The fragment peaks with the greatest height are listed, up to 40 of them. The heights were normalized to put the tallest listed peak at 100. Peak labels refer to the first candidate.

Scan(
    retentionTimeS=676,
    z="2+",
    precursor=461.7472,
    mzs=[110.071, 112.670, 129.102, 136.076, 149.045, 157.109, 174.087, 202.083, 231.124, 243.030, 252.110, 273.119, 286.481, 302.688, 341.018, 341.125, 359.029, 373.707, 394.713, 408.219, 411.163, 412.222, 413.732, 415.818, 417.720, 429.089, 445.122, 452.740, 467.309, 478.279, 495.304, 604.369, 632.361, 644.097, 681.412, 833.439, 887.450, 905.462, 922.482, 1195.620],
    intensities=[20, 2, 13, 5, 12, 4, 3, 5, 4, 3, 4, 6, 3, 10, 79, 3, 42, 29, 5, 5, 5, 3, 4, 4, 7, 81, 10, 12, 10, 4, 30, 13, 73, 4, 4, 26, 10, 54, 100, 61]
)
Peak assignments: b5 (495.30) | b6 +H (632.36) | b7^2+ +N (373.71) | b8 +S (833.44) | y3-H2O (273.12) | y4-NH3 (411.16) | b5-NH3 (478.28) | b8-H2O^2+ (408.22) | a5 (467.31) | a6 (604.37) | precursor-H2O^2+ (452.74) | precursor (922.48) | imm H (110.07)
Putative peptide: RPAGLHNSA [very likely]
Mods: none; Monoisotopic mass: 921.4781 Da; Mass error: +1.9 ppm; Explained intensity: 43%; Bonds covered: 4 of 8

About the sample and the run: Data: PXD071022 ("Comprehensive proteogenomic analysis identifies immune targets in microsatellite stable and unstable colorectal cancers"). In terms of species, the sample is from Homo sapiens. The sample: material: primary tumor tissue (colon); clinical group: colorectal adenocarcinoma; extract: HLA class I peptides (W6/32 immunoprecipitation). Keep in mind that nobody digested this sample with a protease before measuring it. MS used: Orbitrap Ascend.